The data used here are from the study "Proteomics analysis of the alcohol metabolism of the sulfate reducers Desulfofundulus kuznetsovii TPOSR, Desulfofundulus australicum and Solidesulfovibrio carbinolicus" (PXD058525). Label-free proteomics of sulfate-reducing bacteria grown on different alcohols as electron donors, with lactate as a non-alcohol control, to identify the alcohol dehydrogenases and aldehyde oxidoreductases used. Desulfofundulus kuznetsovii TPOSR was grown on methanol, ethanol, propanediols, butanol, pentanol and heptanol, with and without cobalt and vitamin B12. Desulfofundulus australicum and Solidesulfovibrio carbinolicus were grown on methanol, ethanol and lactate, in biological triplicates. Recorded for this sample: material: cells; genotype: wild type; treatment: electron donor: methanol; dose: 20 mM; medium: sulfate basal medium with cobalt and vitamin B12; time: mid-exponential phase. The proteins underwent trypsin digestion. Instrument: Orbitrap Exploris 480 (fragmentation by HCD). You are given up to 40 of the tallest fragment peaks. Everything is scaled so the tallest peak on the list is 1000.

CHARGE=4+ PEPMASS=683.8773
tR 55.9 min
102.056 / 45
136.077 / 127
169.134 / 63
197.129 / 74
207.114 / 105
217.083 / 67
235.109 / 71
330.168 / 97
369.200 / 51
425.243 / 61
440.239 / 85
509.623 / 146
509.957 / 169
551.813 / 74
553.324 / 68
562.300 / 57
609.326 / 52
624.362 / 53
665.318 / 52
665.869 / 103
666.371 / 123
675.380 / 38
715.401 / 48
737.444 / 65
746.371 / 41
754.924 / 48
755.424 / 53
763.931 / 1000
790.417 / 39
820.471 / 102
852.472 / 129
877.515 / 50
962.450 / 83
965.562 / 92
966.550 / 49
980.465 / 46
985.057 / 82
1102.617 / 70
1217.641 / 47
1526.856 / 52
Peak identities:
y3+: 369.200
y4+: 440.239
y5+: 553.324
y6+: 624.362
y7+: 737.444
y8+: 852.472
y9+: 965.562
y10+: 1102.617
y10++: 551.813
y11+: 1217.641
y11++: 609.326
y12++: 665.869
y13++: 715.401
y14+: 1526.856
y14++: 763.931
y14+++: 509.623
y15++: 820.471
y18++: 985.057
b2+: 235.109
b6+: 665.318
b9+: 980.465
y14-H2O++: 754.924
y14-NH3++: 755.424
b7-H2O+: 746.371
b9-H2O+: 962.450
a2+: 207.114
internal PV-CO: 169.134
internal PV: 197.129
internal ES: 217.083
internal ESL: 330.168
internal PVLD: 425.243
internal PVLDH: 562.300
imm E: 102.056
imm Y: 136.077
y14+++ 13C: 509.957
y12++ 13C: 666.371
Likeliest peptide: YATESLVSELIPVLDHLDLALAHGR [high, 99%]
Modified residues: none
Chemical formula: C123H198N32O38
Cleavages seen: 17 of 24
Source protein: Protein GrpE (grpE, A0A4V0YQQ8)
Location: 67-91
Observed mass: 2731.480 Da
Order not fixed by the main ion series: Y1-A2, T3-L6, S8-E9, H23-R25